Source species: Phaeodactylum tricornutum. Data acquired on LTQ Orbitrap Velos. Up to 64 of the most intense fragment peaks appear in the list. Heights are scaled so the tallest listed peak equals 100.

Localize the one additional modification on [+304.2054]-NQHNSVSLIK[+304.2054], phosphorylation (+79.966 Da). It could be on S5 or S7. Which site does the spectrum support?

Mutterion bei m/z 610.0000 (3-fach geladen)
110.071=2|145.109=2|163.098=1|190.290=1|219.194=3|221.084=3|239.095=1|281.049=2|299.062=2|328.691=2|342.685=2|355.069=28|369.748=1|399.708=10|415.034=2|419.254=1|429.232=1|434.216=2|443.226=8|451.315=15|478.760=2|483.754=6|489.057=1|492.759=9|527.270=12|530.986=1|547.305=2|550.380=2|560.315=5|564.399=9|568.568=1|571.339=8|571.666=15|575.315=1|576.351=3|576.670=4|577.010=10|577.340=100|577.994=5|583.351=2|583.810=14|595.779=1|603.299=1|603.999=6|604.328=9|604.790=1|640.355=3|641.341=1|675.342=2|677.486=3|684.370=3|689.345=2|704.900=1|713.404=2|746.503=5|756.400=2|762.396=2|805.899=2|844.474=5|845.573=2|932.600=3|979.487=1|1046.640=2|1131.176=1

Answer: S7 ([+304.2054]-NQHNSVS[+79.9663]LIK[+304.2054]). S7 accounts for b5(2+) at 443.226, b6(2+) at 492.759 and y4 at 844.474, which S5 cannot do.

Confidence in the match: confident
Peak annotations: imm. H 110.071; b3(2+) 342.685; b4(2+) 399.708; b1 419.254; b5-H2O(2+) 434.216; b5(2+) 443.226; y1 451.315; b6-H2O(2+) 483.754; b6(2+) 492.759; b7-H3PO4(2+) 527.270; b2 547.305; y2 564.399; p-H3PO4(3+) 577.340; b8-H3PO4(2+) 583.810; p-H2O(3+) 603.999; p-NH3(3+) 604.328; b9-H3PO4(2+) 640.355; y8(2+) 641.341; y3 677.486; b3 684.370; b9(2+) 689.345; y4-H3PO4 746.503; y4 844.474; y5-H3PO4 845.573; y6-H3PO4 932.600; y7-H3PO4 1046.640